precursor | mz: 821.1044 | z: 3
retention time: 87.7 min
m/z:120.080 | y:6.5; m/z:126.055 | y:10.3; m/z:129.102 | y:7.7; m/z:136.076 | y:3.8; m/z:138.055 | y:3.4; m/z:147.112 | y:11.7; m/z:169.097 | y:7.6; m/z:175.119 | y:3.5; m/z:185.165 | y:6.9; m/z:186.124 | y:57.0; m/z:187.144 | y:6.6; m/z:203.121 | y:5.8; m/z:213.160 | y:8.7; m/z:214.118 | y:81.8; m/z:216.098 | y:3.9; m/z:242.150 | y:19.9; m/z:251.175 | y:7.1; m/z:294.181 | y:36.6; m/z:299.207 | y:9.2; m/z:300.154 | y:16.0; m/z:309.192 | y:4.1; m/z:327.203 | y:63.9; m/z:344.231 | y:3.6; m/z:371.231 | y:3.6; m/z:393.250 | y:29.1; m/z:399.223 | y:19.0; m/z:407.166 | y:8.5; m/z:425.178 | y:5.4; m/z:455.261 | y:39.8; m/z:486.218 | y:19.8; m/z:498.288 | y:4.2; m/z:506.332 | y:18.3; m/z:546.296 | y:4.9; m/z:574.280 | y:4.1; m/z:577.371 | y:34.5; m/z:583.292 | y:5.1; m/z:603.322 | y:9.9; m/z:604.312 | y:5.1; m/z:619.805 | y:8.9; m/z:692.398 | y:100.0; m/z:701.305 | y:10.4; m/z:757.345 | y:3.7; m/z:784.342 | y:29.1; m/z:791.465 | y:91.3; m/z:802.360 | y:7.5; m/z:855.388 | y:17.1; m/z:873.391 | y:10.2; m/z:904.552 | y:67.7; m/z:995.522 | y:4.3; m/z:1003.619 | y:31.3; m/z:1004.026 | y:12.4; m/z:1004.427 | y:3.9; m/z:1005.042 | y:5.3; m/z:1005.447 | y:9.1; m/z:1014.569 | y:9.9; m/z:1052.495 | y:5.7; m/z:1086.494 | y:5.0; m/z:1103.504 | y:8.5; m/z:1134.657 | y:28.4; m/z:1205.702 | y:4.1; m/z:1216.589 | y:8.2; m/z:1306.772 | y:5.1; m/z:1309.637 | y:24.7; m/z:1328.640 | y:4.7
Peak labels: y1 (147.112) | y2 (294.181) | y3 (393.250) | y4 (506.332) | y5 (577.371) | y6 (692.398) | y7 (791.465) | y8 (904.552) | y9 (1003.619) | y10 (1134.657) | y11 (1205.702) | y19++ (1004.026) | b2 (214.118) | b3 (327.203) | b4 (455.261) | y1-H2O (129.102) | y19-NH3++ (995.522) | b3-H2O (309.192) | b13-H2O (1309.637) | a2 (186.124) | a3 (299.207) | internal VL-CO (185.165) | internal VL (213.160) | internal SQ (216.098) | internal LQ (242.150) | internal N[Deamidated]AI (300.154) | internal LVN[Deamidated]A (399.223) | internal PSSVD (486.218) | immonium F (120.080)
Putative IDs:
1) NVLQPSSVDSQTAMVLVN[Deamidated]AIVFK (confidence 99%)
PTMs: deamidation on N18
Mass error: -0.8 ppm
Explained intensity: 77%
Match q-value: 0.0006
Order not fixed by the main ion series: N1-V2, P5-T12

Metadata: Species listed for the study: Homo sapiens and Mus musculus. Digestion was done with trypsin. The peptides were measured on Q Exactive.